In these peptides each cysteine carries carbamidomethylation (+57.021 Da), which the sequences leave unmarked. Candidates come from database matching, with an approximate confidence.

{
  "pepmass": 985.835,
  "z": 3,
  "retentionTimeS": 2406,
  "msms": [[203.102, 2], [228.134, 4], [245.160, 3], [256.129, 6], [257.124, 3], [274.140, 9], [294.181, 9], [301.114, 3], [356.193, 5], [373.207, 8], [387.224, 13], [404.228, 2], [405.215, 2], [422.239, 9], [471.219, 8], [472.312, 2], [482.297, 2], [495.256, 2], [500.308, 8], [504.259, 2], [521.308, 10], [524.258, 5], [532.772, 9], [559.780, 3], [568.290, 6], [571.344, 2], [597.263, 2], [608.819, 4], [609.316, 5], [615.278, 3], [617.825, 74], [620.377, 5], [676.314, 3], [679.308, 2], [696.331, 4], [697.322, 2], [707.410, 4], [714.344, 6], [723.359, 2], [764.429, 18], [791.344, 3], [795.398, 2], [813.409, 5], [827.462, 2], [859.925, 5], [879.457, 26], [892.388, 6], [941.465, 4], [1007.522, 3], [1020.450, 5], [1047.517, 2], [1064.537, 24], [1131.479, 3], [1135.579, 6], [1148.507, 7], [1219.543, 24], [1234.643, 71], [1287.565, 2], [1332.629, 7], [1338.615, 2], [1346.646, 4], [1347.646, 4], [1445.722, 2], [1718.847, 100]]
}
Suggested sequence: KEGVKTENNDHIN[+0.9840]LKVAGQDGSVVQFK 0.30 / KEGVKTENN[+0.9840]DHINLKVAGQDGSVVQFK 0.25 / KEGVKTEN[+0.9840]NDHINLKVAGQDGSVVQFK 0.20 / KEGVKTENNDHINLKVAGQDGSVVQFK as its M+1 isotope 0.10
Protein: Small ubiquitin-related modifier 2 (SUMO2, P61956) | Organism: Homo sapiens
Labelled peaks (first sequence): y12++ at 617.825 | y12 at 1234.643 | y8 at 879.457 | y10 at 1064.537 | y7 at 764.429 | y4 at 521.308 | y3 at 422.239 | y10++ at 532.772 | y2 at 294.181 | y11 at 1135.579 | y11++ at 568.290 | int VAGQ at 356.193 | y5 at 620.377 | y10-NH3++ at 524.258 | y12-NH3++ at 609.316 | y12-H2O++ at 608.819 | y6 at 707.410 | int VQ at 228.134 | int AGQ at 257.124 | int GQD at 301.114 | y9 at 1007.522 | y11-NH3++ at 559.780 | y9++ at 504.259 | y10-NH3 at 1047.517 | y3-H2O at 404.228 | y9-H2O++ at 495.256 | y3-NH3 at 405.215

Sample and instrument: Organism(s): Homo sapiens. Sample conditions: strain: U2OS; treatment: hydroxyurea; time: 24 h; extract: His10-SUMO-2 conjugate purification (denaturing). Frag. method: HCD.